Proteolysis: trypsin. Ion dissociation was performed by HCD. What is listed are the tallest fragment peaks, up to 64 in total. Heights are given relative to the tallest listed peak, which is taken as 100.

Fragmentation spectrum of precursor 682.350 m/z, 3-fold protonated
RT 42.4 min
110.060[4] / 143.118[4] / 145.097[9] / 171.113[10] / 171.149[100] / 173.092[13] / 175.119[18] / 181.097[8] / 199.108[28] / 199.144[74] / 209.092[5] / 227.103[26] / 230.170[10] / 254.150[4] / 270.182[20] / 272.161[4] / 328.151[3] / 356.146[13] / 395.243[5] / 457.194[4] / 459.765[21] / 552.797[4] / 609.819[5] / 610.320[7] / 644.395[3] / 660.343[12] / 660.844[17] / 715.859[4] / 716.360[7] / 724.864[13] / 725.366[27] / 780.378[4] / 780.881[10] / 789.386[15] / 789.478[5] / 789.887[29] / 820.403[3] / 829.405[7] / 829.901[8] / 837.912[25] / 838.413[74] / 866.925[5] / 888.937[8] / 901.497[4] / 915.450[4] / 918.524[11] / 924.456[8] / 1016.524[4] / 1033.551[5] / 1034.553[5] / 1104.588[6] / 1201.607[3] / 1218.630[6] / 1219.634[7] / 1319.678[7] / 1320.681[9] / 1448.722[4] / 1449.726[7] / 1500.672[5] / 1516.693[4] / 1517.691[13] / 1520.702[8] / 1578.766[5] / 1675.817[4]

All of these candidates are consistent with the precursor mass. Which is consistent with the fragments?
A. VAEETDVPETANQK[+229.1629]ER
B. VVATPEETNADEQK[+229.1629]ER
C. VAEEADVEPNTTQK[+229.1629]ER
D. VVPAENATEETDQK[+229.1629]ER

B; VVATPEETNADEQK[+229.1629]ER. b and y ions with a match: 4 for A, 18 for B, 4 for C and 5 for D.

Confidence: almost certain
Fragment matches: 143.118 -> internal VA-28, 145.097 -> internal AT-28, 171.113 -> internal VA, 171.149 -> a2, 173.092 -> internal AT, 175.119 -> y1, 181.097 -> internal TP-18, 199.108 -> internal TP, 199.144 -> b2, 209.092 -> internal PE-18, 227.103 -> internal PE, 230.170 -> cleaved tag, 254.150 -> internal VAT-18, 270.182 -> b3, 272.161 -> internal VAT, 328.151 -> internal TPE, 356.146 -> internal PEE, 395.243 -> y4^2+, 457.194 -> internal TPEE, 459.765 -> y5^2+, 552.797 -> y7^2+, 609.819 -> y8^2+, 610.320 -> y8^2+ isotope, 644.395 -> y3-17, 660.343 -> y9^2+, 660.844 -> y9^2+ isotope, 715.859 -> y10-18^2+, 724.864 -> y10^2+, 780.378 -> y11-18^2+, 789.386 -> y11^2+, 789.478 -> y4, 829.405 -> y12-17^2+, 829.901 -> y12-17^2+ isotope, 837.912 -> y12^2+, 901.497 -> y5-17, 918.524 -> y5, 1016.524 -> y6-17, 1033.551 -> y6, 1034.553 -> y6 isotope, 1104.588 -> y7, 1201.607 -> y8-17, 1218.630 -> y8, 1219.634 -> y8 isotope, 1319.678 -> y9, 1320.681 -> y9 isotope, 1448.722 -> y10, 1449.726 -> y10 isotope